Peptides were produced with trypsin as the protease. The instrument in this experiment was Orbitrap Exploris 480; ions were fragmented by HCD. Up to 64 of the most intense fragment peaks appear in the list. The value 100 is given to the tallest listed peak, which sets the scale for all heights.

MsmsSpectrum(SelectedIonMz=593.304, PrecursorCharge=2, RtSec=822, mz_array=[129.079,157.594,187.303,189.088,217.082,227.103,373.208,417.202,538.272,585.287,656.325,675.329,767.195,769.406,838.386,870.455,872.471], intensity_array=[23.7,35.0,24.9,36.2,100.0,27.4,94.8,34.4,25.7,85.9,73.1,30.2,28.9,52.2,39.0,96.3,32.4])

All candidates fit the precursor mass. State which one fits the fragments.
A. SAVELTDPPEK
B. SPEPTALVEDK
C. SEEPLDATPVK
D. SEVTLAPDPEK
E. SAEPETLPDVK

Option D. Series b and y, matched ions: 2 for A, 1 for B, 1 for C, 7 for D and 0 for E.

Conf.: confident
Fragment assignments: 217.082 b2 | 870.455 y8 | 373.208 y3 | 585.287 y5 | 656.325 y6 | 769.406 y7 | 189.088 a2 | 417.202 b4 | 227.103 internal-PE